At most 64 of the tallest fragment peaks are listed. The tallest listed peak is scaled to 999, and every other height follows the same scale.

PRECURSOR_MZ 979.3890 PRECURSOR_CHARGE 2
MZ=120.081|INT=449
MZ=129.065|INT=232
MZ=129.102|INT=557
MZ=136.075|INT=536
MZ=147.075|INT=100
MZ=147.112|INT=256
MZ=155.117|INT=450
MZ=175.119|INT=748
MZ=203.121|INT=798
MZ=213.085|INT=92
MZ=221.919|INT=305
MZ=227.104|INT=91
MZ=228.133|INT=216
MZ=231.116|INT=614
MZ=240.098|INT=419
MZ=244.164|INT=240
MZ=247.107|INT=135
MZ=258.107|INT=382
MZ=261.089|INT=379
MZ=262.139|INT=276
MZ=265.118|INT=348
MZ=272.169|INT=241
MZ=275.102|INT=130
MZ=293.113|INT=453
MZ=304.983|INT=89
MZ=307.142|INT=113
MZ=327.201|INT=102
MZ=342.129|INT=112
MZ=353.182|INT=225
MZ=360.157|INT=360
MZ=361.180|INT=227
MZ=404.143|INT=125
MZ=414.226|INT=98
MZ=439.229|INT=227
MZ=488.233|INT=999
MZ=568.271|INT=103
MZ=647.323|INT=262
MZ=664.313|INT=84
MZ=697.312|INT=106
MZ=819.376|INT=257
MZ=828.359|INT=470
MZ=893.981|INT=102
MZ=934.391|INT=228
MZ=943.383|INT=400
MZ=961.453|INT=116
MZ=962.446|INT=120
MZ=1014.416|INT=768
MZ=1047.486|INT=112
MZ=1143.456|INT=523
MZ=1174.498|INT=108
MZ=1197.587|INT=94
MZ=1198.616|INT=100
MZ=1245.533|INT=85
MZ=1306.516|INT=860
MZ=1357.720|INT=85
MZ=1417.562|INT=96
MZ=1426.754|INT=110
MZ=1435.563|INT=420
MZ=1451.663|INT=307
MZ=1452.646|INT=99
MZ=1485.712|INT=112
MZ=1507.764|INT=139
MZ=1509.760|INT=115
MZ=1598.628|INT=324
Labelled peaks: 1306.516 y10, 203.121 a2, 1014.416 y8, 175.119 y1, 231.116 b2, 136.075 immonium Y, 1143.456 y9, 828.359 y6, 293.113 int. EY, 1435.563 y11, 943.383 y7, 261.089 int. ME, 360.157 b3, 265.118 int. TY, 1598.628 y12, 439.229 y3, 247.107 int. TY-18, 275.102 int. EY-18, 697.312 y5, 568.271 y4, 1417.562 y11-18
Peptide: VMEYEYEADMEETYR
Posterior probability: 99%
Mods: none
Calculated monoisotopic mass: 1956.7757 Da
Precursor mass error: -6.3 ppm
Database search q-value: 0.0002
Source protein: YLP motif-containing protein 1 (Ylpm1, Q9R0I7)
Protein positions: 1136-1150
Organism: Mus musculus
Measured neutral mass: 1956.763 Da
Residues the ladder does not order: V1-M2, T13-Y14

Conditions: The sample material stems from Mus musculus. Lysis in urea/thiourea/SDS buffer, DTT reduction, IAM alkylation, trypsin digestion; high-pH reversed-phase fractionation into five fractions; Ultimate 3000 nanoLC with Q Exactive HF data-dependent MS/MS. The sample was digested using trypsin. Instrument: Q Exactive HF; fragmentation: HCD.